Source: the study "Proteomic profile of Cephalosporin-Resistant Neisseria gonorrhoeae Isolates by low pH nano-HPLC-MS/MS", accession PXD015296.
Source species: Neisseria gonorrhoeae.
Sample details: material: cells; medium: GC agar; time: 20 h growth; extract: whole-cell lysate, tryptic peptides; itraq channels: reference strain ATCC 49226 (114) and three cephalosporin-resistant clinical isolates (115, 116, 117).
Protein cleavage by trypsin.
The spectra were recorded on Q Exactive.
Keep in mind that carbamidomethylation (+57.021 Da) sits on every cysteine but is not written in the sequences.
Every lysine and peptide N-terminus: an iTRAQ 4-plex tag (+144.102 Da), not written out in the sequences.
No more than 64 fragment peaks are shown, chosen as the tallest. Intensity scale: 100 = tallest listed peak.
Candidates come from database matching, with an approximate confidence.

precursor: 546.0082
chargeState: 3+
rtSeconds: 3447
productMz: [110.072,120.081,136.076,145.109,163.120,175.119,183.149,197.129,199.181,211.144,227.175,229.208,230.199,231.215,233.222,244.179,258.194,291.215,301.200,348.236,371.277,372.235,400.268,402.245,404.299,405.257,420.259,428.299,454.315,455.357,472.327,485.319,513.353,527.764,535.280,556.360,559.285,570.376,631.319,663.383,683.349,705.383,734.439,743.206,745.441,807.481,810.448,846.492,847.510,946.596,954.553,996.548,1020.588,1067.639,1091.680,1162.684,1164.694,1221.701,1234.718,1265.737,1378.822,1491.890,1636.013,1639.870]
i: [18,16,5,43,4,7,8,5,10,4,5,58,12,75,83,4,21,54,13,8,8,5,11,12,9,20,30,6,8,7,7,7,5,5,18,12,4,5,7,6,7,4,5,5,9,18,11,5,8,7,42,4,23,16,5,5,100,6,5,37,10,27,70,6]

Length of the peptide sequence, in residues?
10 residues in total.

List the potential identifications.
LITPIFKDEK (almost certain, 99%)

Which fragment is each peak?
y7 = 1164.694, precursor = 1636.013, y1 = 291.215, tag ion = 145.109, y5 = 954.553, y8 = 1265.737, y2 = 420.259, b1 = 258.194, y4 = 807.481, y3 = 535.280, imm F = 120.081, y6 = 1067.639, y2-H2O = 402.245, a1 = 230.199, y9 = 1378.822, int. PIFKD = 745.441, b3-H2O = 454.315, b2 = 371.277, b3 = 472.327

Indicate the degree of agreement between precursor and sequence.
We calculate m/z 546.0064, so the error is +3.4 ppm.

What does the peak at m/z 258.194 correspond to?
m/z 258.194 is identified as b1, representing the first residue (L), charge 1+.

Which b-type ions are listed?
b1, b2 and b3.